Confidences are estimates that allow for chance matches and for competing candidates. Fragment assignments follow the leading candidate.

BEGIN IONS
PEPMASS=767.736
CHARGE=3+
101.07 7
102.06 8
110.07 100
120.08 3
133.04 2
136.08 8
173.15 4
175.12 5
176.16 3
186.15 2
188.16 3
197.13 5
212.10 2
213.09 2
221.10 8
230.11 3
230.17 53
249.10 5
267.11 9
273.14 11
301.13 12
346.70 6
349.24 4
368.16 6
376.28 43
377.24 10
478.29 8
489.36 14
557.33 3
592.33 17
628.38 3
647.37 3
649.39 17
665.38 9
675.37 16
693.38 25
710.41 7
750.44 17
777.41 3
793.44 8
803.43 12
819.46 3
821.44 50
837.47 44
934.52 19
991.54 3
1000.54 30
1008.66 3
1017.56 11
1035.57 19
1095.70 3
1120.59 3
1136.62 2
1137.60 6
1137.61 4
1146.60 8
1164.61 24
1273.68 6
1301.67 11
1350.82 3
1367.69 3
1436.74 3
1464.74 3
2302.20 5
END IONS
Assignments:
376.28  y1 +K[TMT6plex]
489.36  y2 +I
649.39  y3 +C[Carbamidomethyl]
750.44  y4 +T
837.47  y5 +S
1000.54  y6 +Y
1137.60  y7 +H
1367.69  y9 +TE
377.24  b1 +[TMT6plex]-F
478.29  b2 +T
592.33  b3 +N
693.38  b4 +T
821.44  b5 +Q
934.52  b6 +I
1035.57  b7 +T
1164.61  b8 +E
1301.67  b9 +H
1464.74  b10 +Y
819.46  y5-H2O
675.37  b4-H2O
803.43  b5-H2O
1017.56  b7-H2O
1146.60  b8-H2O
349.24  a1
665.38  a4
793.44  a5
1136.62  a8
1273.68  a9
1436.74  a10
212.10  internal-TQ-H2O
230.11  internal-TQ
249.10  internal-EH-H2O
267.11  internal-EH
273.14  internal-HY-CO
301.13  internal-HY
368.16  internal-TEH
101.07  immonium Q
102.06  immonium E
110.07  immonium H
120.08  immonium F
133.04  immonium C(cam)
136.08  immonium Y
230.17  cleaved tag
Peptide: [TMT6plex]-FTNTQITEHYSTC[Carbamidomethyl]IK[TMT6plex], 99%
Chemical formula: C96[13C]8H163N23[15N]2O31S; From protein: Condensin complex subunit 2 (NCAPH, Q15003); Order not fixed by the main ion series: none

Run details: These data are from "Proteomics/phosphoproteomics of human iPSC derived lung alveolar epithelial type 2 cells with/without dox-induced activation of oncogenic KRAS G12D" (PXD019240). Biological source: Homo sapiens. Experimental condition: strain: iPSC line with NKX2-1 GFP and SFTPC tdTomato reporters; material: iPSC-derived alveolar epithelial type 2 cells; genotype: doxycycline-inducible KRAS G12D in AAVS1; extract: whole proteome; tmt mix: doxycycline vs vehicle. Digestion was done with trypsin. Instrument = Q Exactive HF-X. Where isotope peaks gave a fragment's charge, it was converted to its singly charged m/z.